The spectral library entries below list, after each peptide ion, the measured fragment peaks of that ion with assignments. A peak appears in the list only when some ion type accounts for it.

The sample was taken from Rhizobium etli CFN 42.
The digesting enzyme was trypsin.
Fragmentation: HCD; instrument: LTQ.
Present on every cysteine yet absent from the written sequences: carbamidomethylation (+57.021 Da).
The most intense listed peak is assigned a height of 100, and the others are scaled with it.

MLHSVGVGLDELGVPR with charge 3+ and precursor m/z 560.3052
110.072	7	imm(H)
143.119	8	int. GL-CO
171.114	6	int. GL
175.120	16	y1
217.082	4	int. DE-CO
229.119	5	int. LD
245.078	15	int. DE
255.146	10	y2-NH3
272.173	24	y2
286.140	7	int. GLD
338.184	4	int. LHS
358.163	4	int. LDE
371.242	8	y3
382.190	5	b3
428.264	100	y4
469.224	5	b4
505.263	8	b10(2+)
541.348	38	y5
550.283	9	b5-H2O
568.293	7	b5
625.315	12	b6
670.392	15	y6
724.385	13	b7
763.398	5	b8-H2O
781.413	42	b8
785.418	28	y7
894.498	7	b9
955.520	6	y9
1009.517	11	b10
1138.563	19	b11
Posterior probability: 99%

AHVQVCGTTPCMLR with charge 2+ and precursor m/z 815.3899
110.072	4	imm(H)
175.120	25	y1
181.109	12	a2
209.104	100	b2
228.135	5	int. VQ
308.173	59	b3
365.196	3	int. HVQ
436.232	25	b4
507.307	5	a5
535.305	14	b5
676.327	15	y5
695.334	4	b6
777.383	8	y6
779.876	13	y13(2+)
806.387	4	prec-H2O(2+)
878.424	4	y7
935.449	26	y8
1095.478	75	y9
1194.546	57	y10
1304.604	4	y11-H2O
1305.589	9	y11-NH3
1322.607	87	y11
1421.677	65	y12
Posterior probability: 99%

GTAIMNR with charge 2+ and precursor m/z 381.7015
112.088	7	imm(R-NH3)
131.082	27	a2
141.067	25	b2-H2O
158.093	22	y1-NH3
159.077	16	b2
175.120	100	y1
212.104	35	b3-H2O
272.137	16	y2-NH3
289.163	15	y2
403.179	14	y3-NH3
420.204	90	y3
533.289	55	y4
604.327	80	y5
Posterior probability: 99%

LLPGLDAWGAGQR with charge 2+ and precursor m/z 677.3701
155.082	10	int. PG
159.093	4	imm(W)
175.120	13	y1
183.150	4	int. LP-CO
199.182	15	a2
211.145	2	int. LP
227.176	5	b2
268.167	8	int. LPG
360.201	4	y3
383.194	15	int. PGLD
431.237	3	y4
454.233	6	int. PGLDA
488.260	19	y5
555.281	3	y11-H2O(2+)
564.286	100	y11(2+)
612.320	4	y12-NH3(2+)
620.830	2	y12(2+)
640.313	3	int. PGLDAW
674.340	20	y6
745.378	20	y7
860.405	22	y8
973.489	8	y9
1030.512	19	y10
1127.564	37	y11
Posterior probability: 99%

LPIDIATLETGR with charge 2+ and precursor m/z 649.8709
175.120	64	y1
183.150	46	a2
211.145	38	b2
326.172	33	int. PID
333.190	9	y3
411.262	9	a4
439.257	38	b4
462.234	9	y4
510.295	9	int. PIDIA
575.318	13	y5
593.330	41	y11(2+)
676.366	31	y6
747.403	76	y7
860.487	34	y8
975.515	100	y9
1088.600	59	y10
1185.653	13	y11
Posterior probability: 99%